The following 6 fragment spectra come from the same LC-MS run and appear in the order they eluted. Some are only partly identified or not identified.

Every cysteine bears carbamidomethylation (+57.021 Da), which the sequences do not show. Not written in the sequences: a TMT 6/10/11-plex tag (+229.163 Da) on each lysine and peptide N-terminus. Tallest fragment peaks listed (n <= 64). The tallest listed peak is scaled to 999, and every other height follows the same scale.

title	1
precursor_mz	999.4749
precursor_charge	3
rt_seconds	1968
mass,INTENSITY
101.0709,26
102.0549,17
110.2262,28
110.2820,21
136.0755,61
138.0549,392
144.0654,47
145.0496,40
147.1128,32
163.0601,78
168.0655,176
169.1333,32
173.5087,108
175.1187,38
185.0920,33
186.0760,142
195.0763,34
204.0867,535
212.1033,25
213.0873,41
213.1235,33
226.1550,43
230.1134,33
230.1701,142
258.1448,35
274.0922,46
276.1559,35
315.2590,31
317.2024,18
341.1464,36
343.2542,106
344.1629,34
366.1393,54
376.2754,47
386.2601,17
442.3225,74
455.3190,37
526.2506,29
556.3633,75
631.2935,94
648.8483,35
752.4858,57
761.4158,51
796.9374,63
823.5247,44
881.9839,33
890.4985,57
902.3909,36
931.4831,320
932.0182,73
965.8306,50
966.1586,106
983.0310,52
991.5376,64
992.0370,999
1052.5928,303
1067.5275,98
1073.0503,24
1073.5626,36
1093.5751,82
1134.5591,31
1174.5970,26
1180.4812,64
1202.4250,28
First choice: LVGGPVAGGDPN(HexNAc2Hex5)QTIR
Probability correct: 90%
Lower-ranked matches: none found
Matched intensity: 63%; Protein: Laminin subunit alpha-5 (LAMA5, O15230)
Matched peaks: 992.04 -> Y1++; 204.09 -> HexNAc oxonium; 138.05 -> HexNAc fragment oxonium; 1052.59 -> b(10); 168.07 -> HexNAc-2H2O oxonium; 186.08 -> HexNAc-H2O oxonium; 230.17 -> tag ion; 343.25 -> b(1); 1093.58 -> Y2++; 556.36 -> b(4); 442.32 -> b(2); 890.50 -> Y0++; 752.49 -> b(6); 366.14 -> HexHexNAc oxonium; 144.07 -> HexNAc fragment oxonium; 823.52 -> b(7); 213.09 -> int. DP; 175.12 -> y(1); 185.09 -> int. DP-CO; 230.11 -> int. QT; 315.26 -> a(1); 101.07 -> Imm-Q; 1174.60 -> Y3++; 212.10 -> int. PN

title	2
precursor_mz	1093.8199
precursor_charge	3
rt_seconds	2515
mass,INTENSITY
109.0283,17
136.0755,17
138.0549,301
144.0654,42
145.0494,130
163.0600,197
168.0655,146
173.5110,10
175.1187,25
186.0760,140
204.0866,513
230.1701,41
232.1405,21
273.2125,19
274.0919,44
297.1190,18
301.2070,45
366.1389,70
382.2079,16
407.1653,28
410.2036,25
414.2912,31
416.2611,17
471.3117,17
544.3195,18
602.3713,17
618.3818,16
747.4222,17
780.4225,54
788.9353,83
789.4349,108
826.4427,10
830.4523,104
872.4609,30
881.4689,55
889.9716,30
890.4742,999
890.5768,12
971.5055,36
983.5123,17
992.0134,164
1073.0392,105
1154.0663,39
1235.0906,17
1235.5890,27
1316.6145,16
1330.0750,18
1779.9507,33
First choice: ALGFEN(HexNAc2Hex8)ATQALGR
Probability correct: 90%
Lower-ranked matches: none found
Matched intensity: 80%; Protein: Galectin-3-binding protein (LGALS3BP, Q08380)
Matched peaks: 890.47 -> Y1++; 204.09 -> HexNAc oxonium; 138.05 -> HexNAc fragment oxonium; 992.01 -> Y2++; 168.07 -> HexNAc-2H2O oxonium; 186.08 -> HexNAc-H2O oxonium; 789.43 -> Y0++ isotope; 1073.04 -> Y3++; 830.45 -> y(8); 788.94 -> Y0++; 366.14 -> HexHexNAc oxonium; 301.21 -> b(1); 144.07 -> HexNAc fragment oxonium; 230.17 -> tag ion; 1154.07 -> Y4++; 1779.95 -> Y1; 414.29 -> b(2); 1235.59 -> Y5++ isotope; 175.12 -> y(1); 232.14 -> y(2); 273.21 -> a(1); 544.32 -> y(5); 416.26 -> y(4); 471.31 -> b(3); 1235.09 -> Y5++; 747.42 -> b(5); 618.38 -> b(4)

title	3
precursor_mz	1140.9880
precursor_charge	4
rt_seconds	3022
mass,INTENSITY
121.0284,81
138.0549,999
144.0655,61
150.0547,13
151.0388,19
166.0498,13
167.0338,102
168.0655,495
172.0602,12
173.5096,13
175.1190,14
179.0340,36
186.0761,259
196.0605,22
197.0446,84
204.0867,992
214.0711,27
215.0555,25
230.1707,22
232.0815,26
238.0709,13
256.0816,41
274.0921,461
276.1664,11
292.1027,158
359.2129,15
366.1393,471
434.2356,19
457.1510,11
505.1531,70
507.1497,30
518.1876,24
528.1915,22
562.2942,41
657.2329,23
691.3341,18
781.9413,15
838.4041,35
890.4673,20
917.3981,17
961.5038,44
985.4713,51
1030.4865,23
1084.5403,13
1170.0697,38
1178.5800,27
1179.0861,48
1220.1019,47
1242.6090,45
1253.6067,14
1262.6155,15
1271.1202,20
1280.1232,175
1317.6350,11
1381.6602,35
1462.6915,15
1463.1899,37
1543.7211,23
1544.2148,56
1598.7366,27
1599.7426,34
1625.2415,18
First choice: EN(HexNAc4Hex5NeuAc2)LTAPGSDSAVFFEQGTTR
Probability correct: 90%
Lower-ranked matches: none found
Matched intensity: 83%; Protein: Ceruloplasmin (CP, P00450)
Matched peaks: 138.05 -> HexNAc fragment oxonium; 204.09 -> HexNAc oxonium; 168.07 -> HexNAc-2H2O oxonium; 366.14 -> HexHexNAc oxonium; 274.09 -> NeuAc-H2O oxonium; 186.08 -> HexNAc-H2O oxonium; 1280.12 -> Y1++; 292.10 -> NeuAc oxonium; 144.07 -> HexNAc fragment oxonium; 1544.21 -> Y4++ isotope; 985.47 -> y(8); 1179.09 -> Y0++ isotope; 1242.61 -> y(11); 562.29 -> y(5); 1463.19 -> Y3++ isotope; 838.40 -> y(7); 1381.66 -> Y2++; 1599.74 -> y(15) isotope; 1598.74 -> y(15); 1178.58 -> Y0++; 1543.72 -> Y4++; 657.23 -> HexHexNAcNeuAc oxonium; 528.19 -> Hex2HexNAc oxonium; 230.17 -> tag ion; 434.24 -> y(4); 691.33 -> y(6); 359.21 -> b(1); 1462.69 -> Y3++; 175.12 -> y(1); 1084.54 -> y(9); 276.17 -> y(2)

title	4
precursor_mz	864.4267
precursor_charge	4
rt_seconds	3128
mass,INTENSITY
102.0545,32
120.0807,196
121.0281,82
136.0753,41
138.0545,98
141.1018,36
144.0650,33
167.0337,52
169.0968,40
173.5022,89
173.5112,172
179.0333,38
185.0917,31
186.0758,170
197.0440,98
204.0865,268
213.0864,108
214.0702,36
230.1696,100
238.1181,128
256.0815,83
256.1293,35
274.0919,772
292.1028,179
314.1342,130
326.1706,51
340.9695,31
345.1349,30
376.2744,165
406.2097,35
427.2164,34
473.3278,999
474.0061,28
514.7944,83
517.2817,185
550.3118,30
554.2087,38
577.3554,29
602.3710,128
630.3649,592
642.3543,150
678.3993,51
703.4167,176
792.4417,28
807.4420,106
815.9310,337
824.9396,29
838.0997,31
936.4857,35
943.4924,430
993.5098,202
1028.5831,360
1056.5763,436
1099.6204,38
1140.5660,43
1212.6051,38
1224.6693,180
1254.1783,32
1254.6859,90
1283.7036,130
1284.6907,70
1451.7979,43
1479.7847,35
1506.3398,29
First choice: SEALPTDLPAPSAPDLTEPK plus O-linked sugar of composition HexNAc1Hex1NeuAc2 (+947.323 Da), site not determined
Probability correct: 90%
Lower-ranked matches: none found
Matched peaks: 473.33 -> y(2); 274.09 -> NeuAc-H2O oxonium; 630.36 -> b(4); 1056.58 -> b(8); 943.49 -> b(7); 1028.58 -> y(7); 204.09 -> HexNAc oxonium; 517.28 -> b(3); 1224.67 -> b(10); 292.10 -> NeuAc oxonium; 703.42 -> y(4); 186.08 -> HexNAc-H2O oxonium; 376.27 -> y(1); 642.35 -> y(10)++; 314.13 -> int. PTD; 1283.70 -> y(10); 602.37 -> y(3); 238.12 -> int. APS-H2O; 213.09 -> int. PD; 230.17 -> tag ion; 138.05 -> HexNAc fragment oxonium; 1254.69 -> Y0++ isotope; 514.79 -> y(7)++; 326.17 -> int. DLP; 1451.80 -> y(12); 169.10 -> int. PA; 1099.62 -> y(8); 141.10 -> int. PA-CO; 1479.78 -> b(13); 256.13 -> int. APS; 427.22 -> int. LPTD; 144.07 -> HexNAc fragment oxonium; 102.05 -> Imm-E; 1254.18 -> Y0++; 185.09 -> int. PS; 550.31 -> y(8)++

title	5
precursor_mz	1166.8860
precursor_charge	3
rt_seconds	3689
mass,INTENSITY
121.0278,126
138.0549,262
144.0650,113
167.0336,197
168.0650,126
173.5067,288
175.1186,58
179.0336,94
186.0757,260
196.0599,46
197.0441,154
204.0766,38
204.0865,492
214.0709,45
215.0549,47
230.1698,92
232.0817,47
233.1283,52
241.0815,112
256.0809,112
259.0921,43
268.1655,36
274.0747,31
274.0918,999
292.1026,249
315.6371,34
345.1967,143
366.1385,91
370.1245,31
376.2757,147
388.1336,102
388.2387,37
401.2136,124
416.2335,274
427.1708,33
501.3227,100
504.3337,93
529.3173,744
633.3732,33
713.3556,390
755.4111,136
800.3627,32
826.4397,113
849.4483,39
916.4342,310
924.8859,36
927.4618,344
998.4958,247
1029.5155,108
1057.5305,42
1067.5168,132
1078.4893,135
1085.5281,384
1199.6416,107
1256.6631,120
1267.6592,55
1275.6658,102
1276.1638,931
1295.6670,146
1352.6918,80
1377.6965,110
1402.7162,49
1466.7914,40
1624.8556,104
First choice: DALPEGDASPLGPYLLPSGAPER + O-linked sugar of composition HexNAc1Hex1NeuAc2 (+947.323 Da) (site open)
Probability correct: 90%
Lower-ranked matches: none found
Matched peaks: 274.09 -> NeuAc-H2O oxonium; 1276.16 -> Y0++; 529.32 -> b(3); 204.09 -> HexNAc oxonium; 713.36 -> y(7); 1085.53 -> b(9); 927.46 -> b(7); 416.23 -> b(2); 138.05 -> HexNAc fragment oxonium; 186.08 -> HexNAc-H2O oxonium; 292.10 -> NeuAc oxonium; 998.50 -> b(8); 1295.67 -> b(11); 345.20 -> b(1); 755.41 -> b(5); 1067.52 -> b(9)-H2O; 168.07 -> HexNAc-2H2O oxonium; 401.21 -> y(3); 1256.66 -> y(12); 144.07 -> HexNAc fragment oxonium; 826.44 -> y(8); 1377.70 -> Y1++; 1199.64 -> y(11); 1624.86 -> y(16); 501.32 -> a(3); 230.17 -> tag ion; 366.14 -> HexHexNAc oxonium; 1352.69 -> b(12); 175.12 -> y(1); 1057.53 -> a(9); 1466.79 -> y(14); 388.24 -> a(2); 268.17 -> int. PLG

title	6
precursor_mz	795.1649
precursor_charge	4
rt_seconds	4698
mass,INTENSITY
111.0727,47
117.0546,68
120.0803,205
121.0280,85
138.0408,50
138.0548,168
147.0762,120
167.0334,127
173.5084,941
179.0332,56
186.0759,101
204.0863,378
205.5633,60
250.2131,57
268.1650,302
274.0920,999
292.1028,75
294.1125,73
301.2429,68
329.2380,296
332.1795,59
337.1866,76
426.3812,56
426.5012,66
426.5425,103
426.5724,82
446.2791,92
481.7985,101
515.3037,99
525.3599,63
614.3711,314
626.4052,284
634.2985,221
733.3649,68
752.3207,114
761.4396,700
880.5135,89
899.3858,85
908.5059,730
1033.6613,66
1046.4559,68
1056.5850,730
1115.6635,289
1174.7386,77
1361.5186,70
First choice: no confident match

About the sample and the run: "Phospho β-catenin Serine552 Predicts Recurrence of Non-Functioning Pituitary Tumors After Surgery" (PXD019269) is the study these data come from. The sample under study is from Homo sapiens. Conditions of this sample: material: pituitary tumour tissue; clinical group: non-functioning pituitary tumour; extract: TiO2 phosphopeptide enrichment; tmt channels: non-invasive/non-recurrent (126), invasive (127, 129), recurrent (130); fraction: bRPLC fraction 8. Cleaved with trypsin. Precursors were fragmented using HCD; instrument: LTQ Orbitrap.